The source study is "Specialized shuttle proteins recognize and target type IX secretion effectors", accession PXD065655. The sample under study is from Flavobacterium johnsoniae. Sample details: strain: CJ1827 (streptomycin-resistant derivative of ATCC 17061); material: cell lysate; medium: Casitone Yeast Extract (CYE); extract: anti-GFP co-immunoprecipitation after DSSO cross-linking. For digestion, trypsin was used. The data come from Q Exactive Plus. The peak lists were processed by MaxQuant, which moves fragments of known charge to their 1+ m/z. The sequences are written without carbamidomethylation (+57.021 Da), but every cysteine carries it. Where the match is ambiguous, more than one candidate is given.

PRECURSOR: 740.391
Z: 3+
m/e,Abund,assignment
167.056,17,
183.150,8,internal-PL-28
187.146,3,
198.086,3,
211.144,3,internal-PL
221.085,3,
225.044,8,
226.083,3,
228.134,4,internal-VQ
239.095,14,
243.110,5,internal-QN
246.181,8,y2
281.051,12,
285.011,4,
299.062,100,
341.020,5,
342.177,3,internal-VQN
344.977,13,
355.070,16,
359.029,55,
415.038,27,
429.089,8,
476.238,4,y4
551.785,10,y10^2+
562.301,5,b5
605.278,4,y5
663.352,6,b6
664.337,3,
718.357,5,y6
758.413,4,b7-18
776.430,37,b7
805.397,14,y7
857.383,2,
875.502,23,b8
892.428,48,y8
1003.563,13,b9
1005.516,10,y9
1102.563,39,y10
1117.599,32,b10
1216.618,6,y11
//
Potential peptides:
1. KGYNVTIVQNPLSSLEDDVK (secure, 99%)
Formula: C97H159N25O34
Backbone bonds with an ion: 13 of 19
Precursor neutral mass: 2218.151 Da
Order taken from the database: K1-V5, V19-K20